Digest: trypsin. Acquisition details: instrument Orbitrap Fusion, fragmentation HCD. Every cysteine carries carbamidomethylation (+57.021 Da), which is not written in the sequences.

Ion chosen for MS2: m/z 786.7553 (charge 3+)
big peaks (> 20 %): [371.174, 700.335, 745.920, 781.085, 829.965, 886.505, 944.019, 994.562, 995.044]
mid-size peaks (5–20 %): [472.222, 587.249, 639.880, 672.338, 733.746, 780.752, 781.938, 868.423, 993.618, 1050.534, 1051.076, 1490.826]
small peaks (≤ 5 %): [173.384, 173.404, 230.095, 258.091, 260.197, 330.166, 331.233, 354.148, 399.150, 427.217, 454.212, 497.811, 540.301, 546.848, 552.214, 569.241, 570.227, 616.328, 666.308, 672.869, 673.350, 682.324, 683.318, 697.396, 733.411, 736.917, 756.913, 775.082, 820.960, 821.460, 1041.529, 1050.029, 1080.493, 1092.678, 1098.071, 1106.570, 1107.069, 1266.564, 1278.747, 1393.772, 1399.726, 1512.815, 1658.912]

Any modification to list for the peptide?
Yes. What should be reported: deamidation on N10 and deamidation on Q12.

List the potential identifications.
CPLTDLPAPN[+0.9840]GQ[+0.9840]VPQRPALAIK
Match confidence: 0.98

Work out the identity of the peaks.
{"y2 +IK": 260.197, "y3 +A": 331.233, "y9": 993.618, "y10 +V": 1092.678, "y10++": 546.848, "y12 +GQ[+0.9840]": 1278.747, "y12++": 639.880, "y13 +N[+0.9840]": 1393.772, "y13++": 697.396, "y14 +P": 1490.826, "y14++": 745.920, "y16 +PA": 1658.912, "y16++": 829.965, "y17++ +L": 886.505, "y18++ +D": 944.019, "y20++ +LT": 1051.076, "y21+++ +P": 733.411, "b2 +CP": 258.091, "b3 +L": 371.174, "b4 +T": 472.222, "b5 +D": 587.249, "b6 +L": 700.335, "b8 +PA": 868.423, "b10 +PN[+0.9840]": 1080.493, "b12 +GQ[+0.9840]": 1266.564, "b20++": 1050.029, "b21++ +I": 1106.570, "b4-H2O": 454.212, "b5-H2O": 569.241, "b6-H2O": 682.324, "b20-NH3++": 1041.529, "b21-NH3++": 1098.071, "a2": 230.095, "a6": 672.338, "parent-H2O+++": 780.752, "parent-NH3+++": 781.085, "internal-LTD": 330.166, "internal-PN[+0.9840]GQ[+0.9840]": 399.150, "internal-PLTD": 427.217, "internal-PLTDL": 540.301, "y21+++ isotope": 733.746, "b20++ isotope": 1050.534, "b21++ isotope": 1107.069}